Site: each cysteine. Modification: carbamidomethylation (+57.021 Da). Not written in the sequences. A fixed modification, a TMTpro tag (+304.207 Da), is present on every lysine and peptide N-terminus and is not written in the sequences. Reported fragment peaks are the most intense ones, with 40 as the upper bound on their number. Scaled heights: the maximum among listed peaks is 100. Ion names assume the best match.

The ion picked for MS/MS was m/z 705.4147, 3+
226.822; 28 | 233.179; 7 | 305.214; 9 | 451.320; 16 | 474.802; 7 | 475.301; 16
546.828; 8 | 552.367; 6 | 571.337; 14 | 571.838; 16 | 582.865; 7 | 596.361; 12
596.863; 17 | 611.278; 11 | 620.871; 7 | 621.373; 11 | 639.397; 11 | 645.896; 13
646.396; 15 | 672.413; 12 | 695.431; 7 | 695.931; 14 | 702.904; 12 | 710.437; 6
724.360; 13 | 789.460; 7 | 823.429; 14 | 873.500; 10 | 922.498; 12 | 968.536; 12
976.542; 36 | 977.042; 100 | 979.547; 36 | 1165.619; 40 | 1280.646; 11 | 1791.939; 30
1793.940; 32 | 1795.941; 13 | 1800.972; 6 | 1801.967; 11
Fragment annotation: 451.320: y1 +K | 552.367: y2 +T | 639.397: y3 +S | 710.437: y4 +A | 873.500: y5 +Y | 571.838: b4^2+ | 621.373: b5^2+ +V | 702.904: b6^2+ +Y | 305.214: tag ion
Possible peptides:
#1 KFEEVYASTK, probability 90%
Modified residues: only the fixed ones
Elemental formula: C79[13C]21H159N15[15N]6O27
Calculated monoisotopic mass: 2113.2241 Da
Precursor error: -0.9 ppm
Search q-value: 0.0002
Protein match: Putative methyl accepting chemotaxis protein (Bd1873, Q6MLY0)
Protein positions: 119-128
Species: Bdellovibrio bacteriovorus

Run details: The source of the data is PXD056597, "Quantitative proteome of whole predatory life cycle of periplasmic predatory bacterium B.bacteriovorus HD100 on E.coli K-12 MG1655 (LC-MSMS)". The sample originates from Bdellovibrio bacteriovorus HD100. Experimental condition: strain: HD100 and K-12 MG1655; material: cell pellet; genotype: wild type; medium: Ca/HEPES buffer. The enzyme used for digestion was trypsin. Instrument = Orbitrap Fusion Lumos.